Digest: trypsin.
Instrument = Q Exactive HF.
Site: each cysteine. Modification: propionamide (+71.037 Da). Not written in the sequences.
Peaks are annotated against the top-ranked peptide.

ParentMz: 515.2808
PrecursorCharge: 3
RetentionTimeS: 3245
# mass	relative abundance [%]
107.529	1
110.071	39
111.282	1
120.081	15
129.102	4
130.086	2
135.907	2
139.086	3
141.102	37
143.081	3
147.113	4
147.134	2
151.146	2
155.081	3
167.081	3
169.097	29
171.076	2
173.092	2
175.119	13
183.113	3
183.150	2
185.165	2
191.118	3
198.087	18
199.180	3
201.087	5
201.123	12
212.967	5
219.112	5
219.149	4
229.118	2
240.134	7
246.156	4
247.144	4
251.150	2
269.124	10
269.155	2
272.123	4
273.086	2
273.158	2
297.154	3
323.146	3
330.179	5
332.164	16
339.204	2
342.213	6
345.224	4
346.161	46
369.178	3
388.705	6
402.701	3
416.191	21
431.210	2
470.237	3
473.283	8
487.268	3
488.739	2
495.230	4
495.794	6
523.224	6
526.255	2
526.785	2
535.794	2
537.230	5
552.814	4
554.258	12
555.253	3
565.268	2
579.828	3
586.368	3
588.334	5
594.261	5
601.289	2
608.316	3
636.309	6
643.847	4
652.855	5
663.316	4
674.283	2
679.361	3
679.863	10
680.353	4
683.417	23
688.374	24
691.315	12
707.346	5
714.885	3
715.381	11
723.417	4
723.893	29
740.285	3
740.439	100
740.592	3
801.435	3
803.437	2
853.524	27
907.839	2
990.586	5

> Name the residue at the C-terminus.
R, that is, arginine.

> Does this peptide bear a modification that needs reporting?
No, nothing to report.

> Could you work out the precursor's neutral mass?
Result 1542.821 Da; calc: (m/z − 1.00728) × 3.

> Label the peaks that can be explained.
H immonium at 110.071 | a2 at 141.102 | internal AA at 143.081 | internal GP at 155.081 | b2 at 169.097 | internal AE-CO at 173.092 | y1 at 175.119 | internal AE at 201.087 | b3 at 240.134 | y2 at 246.156 | internal HL at 251.150 | internal AAE at 272.123 | internal ANH at 323.146 | internal PLQ at 339.204 | y6²⁺ at 342.213 | y3 at 345.224 | b7²⁺ at 346.161 | b4 at 369.178 | b8²⁺ at 402.701 | b9²⁺ at 431.210 | y4 at 473.283 | y9²⁺ at 495.794 | b6-NH3 at 537.230 | y10²⁺ at 552.814 | b6 at 554.258 | y5 at 586.368 | y11²⁺ at 588.334 | y12-H2O²⁺ at 643.847 | y12²⁺ at 652.855 | a7 at 663.316 | b7-NH3 at 674.283 | y13-NH3²⁺ at 679.863 | y6 at 683.417 | y13²⁺ at 688.374 | b7 at 691.315 | y14-H2O²⁺ at 714.885 | y14-NH3²⁺ at 715.381 | y7-NH3 at 723.417 | y14²⁺ at 723.893 | y7 at 740.439 | y8 at 853.524 | y9 at 990.586

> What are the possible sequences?
PAAEANHLGPLQVAR
Probability correct: 99%